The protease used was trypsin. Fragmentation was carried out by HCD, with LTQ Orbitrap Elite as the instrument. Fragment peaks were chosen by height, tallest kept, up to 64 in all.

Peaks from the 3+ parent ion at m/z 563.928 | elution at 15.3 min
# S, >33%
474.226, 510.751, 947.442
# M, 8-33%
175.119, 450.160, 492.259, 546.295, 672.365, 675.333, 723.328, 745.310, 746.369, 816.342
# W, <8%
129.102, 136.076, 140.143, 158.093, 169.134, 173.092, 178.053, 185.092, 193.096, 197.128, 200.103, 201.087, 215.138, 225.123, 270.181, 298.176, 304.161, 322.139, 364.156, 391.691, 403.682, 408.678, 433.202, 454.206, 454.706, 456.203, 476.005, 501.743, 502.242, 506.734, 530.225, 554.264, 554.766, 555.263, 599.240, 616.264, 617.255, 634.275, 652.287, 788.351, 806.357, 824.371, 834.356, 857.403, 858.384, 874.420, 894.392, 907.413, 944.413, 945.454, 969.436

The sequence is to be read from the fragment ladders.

The uncharged mass of the precursor at m/z 563.928 (3+) is 1688.762 Da.

y-ion ladder, read starting at the C-terminus, from H2O plus a proton (19.018):
y1 175.119: +156.101 = R
y2 304.161: +129.042 = E
y3 433.202: +129.041 = E
y4 546.295: +113.093 = L/I
y5 675.333: +129.038 = E
y6 746.369: +71.036 = A
y7 874.420: +128.051 = Q
y8 945.454: +71.034 = A
The last y ion falls 744.32 short of MH+, which corresponds to a gap (residues unknown)

For the b series, read from the N-terminus and start from a proton (1.007):
b? 530.225: +529.218 = a gap (residues unknown)
b? 617.255: +87.030 = S
b? 745.310: +128.055 = Q
b? 816.342: +71.032 = A
b? 944.413: +128.071 = Q

That gives [gap 529.218]SQAQAELEER; these steps do not settle the rest. Any L could be I.

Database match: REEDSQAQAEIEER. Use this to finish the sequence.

529.218 = REED (calculated 529.213)
Its calculated mass is 1688.760 Da, and the precursor gives 1688.762.

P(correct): 0.99
Peak labels: 158.093 [y1-NH3], 175.119 [y1], 304.161 [y2], 364.156 [b6-H2O 2+], 408.678 [b7 2+], 433.202 [y3], 530.225 [b4], 546.295 [y4], 599.240 [b5-H2O], 617.255 [b5], 675.333 [y5], 745.310 [b6], 746.369 [y6], 788.351 [a7], 816.342 [b7], 857.403 [y7-NH3], 874.420 [y7], 944.413 [b8], 945.454 [y8]